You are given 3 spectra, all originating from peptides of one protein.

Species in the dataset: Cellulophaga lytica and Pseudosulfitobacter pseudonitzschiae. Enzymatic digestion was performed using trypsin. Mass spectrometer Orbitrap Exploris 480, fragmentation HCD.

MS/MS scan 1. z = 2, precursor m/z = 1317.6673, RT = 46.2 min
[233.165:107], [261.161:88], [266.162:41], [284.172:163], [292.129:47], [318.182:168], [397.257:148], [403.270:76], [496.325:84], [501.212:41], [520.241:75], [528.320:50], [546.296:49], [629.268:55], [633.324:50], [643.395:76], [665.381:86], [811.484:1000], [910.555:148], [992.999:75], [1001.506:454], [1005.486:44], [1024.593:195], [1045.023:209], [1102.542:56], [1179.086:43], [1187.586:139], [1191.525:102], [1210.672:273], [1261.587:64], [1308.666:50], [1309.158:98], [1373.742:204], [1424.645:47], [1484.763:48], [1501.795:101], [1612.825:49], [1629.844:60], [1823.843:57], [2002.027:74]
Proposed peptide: FIGIDSPGSMQQYWNVPAFVLHK
How sure: 0.99
Marked peaks: 233.165 [a2], 261.161 [b2], 266.162 [y2-H2O], 284.172 [y2], 292.129 [int. QY], 318.182 [b3], 397.257 [y3], 496.325 [y4], 501.212 [int. PGSMQ], 528.320 [int. PAFVL], 546.296 [b5], 629.268 [int. PGSMQQ], 633.324 [b6], 643.395 [y5], 665.381 [int. PAFVLH], 811.484 [y7], 910.555 [y8], 992.999 [y17-NH3++], 1001.506 [y17++], 1005.486 [b10], 1024.593 [y9], 1045.023 [y18++], 1102.542 [y19++], 1179.086 [y21-NH3++], 1187.586 [y21++], 1210.672 [y10], 1261.587 [b12], 1308.666 [prec-H2O++], 1309.158 [prec-NH3++], 1373.742 [y11], 1424.645 [b13], 1484.763 [y12-NH3], 1501.795 [y12], 1612.825 [y13-NH3], 1629.844 [y13], 1823.843 [b16], 2002.027 [y17]

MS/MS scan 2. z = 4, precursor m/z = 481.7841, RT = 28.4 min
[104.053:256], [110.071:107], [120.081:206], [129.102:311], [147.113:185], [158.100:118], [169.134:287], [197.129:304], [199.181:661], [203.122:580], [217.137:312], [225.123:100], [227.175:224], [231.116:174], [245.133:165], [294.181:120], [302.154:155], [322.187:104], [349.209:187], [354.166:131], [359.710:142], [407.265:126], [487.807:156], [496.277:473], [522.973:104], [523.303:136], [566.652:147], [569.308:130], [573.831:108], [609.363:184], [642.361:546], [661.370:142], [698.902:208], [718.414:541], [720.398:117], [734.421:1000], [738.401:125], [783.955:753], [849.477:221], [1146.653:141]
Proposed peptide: ILMVAIHGDKKPVDLFK
How sure: 0.99
Marked peaks: 104.053 [immonium M], 110.071 [immonium H], 120.081 [immonium F], 129.102 [y1-H2O], 147.113 [y1], 169.134 [int. PV-CO], 197.129 [int. PV], 199.181 [a2], 203.122 [int. MV-CO], 217.137 [int. LM-CO], 227.175 [b2], 231.116 [int. MV], 245.133 [int. LM], 294.181 [y2], 302.154 [int. MVA], 322.187 [int. AIH], 359.710 [y6++], 407.265 [y3], 487.807 [y8++], 522.973 [y14+++], 523.303 [y14+++ 13C], 566.652 [y15+++], 573.831 [y10++], 642.361 [y11++], 698.902 [y12++], 718.414 [y6], 734.421 [y13++], 783.955 [y14++], 849.477 [y15++], 1146.653 [y10]

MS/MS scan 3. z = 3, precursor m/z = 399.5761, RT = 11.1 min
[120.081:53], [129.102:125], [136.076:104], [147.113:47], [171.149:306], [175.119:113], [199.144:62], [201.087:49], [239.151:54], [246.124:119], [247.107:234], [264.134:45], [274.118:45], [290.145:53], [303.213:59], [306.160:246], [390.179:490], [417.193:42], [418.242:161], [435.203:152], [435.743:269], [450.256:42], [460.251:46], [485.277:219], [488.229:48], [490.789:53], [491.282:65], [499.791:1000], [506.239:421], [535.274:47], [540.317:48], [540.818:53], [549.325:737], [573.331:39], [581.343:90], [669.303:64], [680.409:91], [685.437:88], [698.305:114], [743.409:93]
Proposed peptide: VVVRPLDDRK
How sure: 0.99
Marked peaks: 129.102 [y1-H2O], 147.113 [y1], 171.149 [a2], 199.144 [b2], 303.213 [y2], 418.242 [y3], 450.256 [y7++], 490.789 [y8-H2O++], 491.282 [y8-NH3++], 499.791 [y8++], 540.317 [y9-H2O++], 540.818 [y9-NH3++], 549.325 [y9++], 743.409 [y6]

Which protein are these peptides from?
L-threonine 3-dehydrogenase (Celly_0408, F0RIB7, Cellulophaga lytica).

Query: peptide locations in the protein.
VVVRPLDDRK (82-91), FIGIDSPGSMQQYWNVPAFVLHK (108-130), ILMVAIHGDKKPVDLFK (254-270).

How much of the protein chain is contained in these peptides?
That is 50 of 338 residues, so 15%.